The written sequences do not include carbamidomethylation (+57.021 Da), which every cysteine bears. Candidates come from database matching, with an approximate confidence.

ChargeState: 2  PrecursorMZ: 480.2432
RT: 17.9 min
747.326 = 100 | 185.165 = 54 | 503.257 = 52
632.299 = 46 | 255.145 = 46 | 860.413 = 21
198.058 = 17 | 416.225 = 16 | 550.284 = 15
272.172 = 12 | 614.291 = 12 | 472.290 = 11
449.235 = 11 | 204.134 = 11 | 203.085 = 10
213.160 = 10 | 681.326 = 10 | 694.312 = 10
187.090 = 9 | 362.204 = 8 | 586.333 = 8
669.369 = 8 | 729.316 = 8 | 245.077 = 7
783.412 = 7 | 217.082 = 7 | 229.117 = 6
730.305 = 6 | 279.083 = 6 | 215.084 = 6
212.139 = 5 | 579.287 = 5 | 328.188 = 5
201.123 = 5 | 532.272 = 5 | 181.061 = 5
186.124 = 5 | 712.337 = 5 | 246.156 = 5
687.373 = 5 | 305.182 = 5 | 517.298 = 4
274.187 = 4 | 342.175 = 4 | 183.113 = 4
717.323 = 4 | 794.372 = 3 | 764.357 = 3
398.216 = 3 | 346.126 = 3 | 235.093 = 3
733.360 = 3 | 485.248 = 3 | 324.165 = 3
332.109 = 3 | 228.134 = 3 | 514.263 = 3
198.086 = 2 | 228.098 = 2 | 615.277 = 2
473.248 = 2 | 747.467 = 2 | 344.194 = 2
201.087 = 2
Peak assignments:
| m/z | ion |
|---|---|
| 272.17 | y2 |
| 416.23 | y4 |
| 503.26 | y5 |
| 632.30 | y6 |
| 747.33 | y7 |
| 860.41 | y8 |
| 213.16 | b2 |
| 328.19 | b3 |
| 255.15 | y2-NH3 |
| 342.18 | y3-NH3 |
| 398.22 | y4-H2O |
| 485.25 | y5-H2O |
| 614.29 | y6-H2O |
| 615.28 | y6-NH3 |
| 729.32 | y7-H2O |
| 730.31 | y7-NH3 |
| 185.17 | a2 |
| 201.12 | internal-LD-CO |
| 217.08 | internal-ES |
| 229.12 | internal-LD |
| 245.08 | internal-DE |
| 332.11 | internal-DES |
Best candidate: VLDESGSPR (confidence 99%)
PTMs: none
Chemical formula: C39H66N12O16
Precursor mass error: -0.1 ppm
Intensity explained: 64%
Bond coverage: 6 of 8
Neutral mass: 958.472 Da

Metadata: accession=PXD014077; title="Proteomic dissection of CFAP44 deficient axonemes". The material is from Leishmania mexicana MHOM/GT/2001/U1103. The study asks how loss of the axonemal protein CFAP44 changes the protein composition of the Leishmania mexicana flagellar axoneme. Flagellar skeletons were purified from CFAP44 knockout promastigotes and the parental Cas9 T7 line and compared by label-free quantitative proteomics. Recorded for this sample: strain: MHOM/GT/2001/U1103 Cas9 T7; material: flagellar skeletons (axonemes) of promastigotes; genotype: parental (Cas9 T7); extract: detergent- and salt-insoluble flagellar skeleton fraction. The proteins were cleaved with trypsin. Setup: Q Exactive, HCD.